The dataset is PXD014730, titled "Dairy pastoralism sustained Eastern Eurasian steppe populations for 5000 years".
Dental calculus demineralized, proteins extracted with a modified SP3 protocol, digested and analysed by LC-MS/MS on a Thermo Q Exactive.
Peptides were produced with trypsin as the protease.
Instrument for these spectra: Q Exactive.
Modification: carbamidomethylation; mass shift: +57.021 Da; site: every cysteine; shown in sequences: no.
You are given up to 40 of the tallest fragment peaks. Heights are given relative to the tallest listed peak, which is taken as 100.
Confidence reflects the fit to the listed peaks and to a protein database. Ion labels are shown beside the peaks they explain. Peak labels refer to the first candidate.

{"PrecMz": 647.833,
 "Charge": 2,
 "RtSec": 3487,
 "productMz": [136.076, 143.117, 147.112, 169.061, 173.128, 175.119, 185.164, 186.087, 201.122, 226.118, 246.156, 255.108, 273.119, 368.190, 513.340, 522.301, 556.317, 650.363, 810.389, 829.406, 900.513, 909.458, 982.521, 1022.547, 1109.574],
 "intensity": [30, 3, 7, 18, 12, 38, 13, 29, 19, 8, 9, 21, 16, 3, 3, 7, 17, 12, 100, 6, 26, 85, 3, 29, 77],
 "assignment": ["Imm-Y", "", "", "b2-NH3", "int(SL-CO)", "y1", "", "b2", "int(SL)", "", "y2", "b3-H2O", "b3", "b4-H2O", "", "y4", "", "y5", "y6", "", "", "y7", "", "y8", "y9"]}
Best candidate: GQSLVCQYLAR [high, 99%]
Monoisotopic mass: 1293.6500 Da
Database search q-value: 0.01
Precursor neutral mass: 1293.651 Da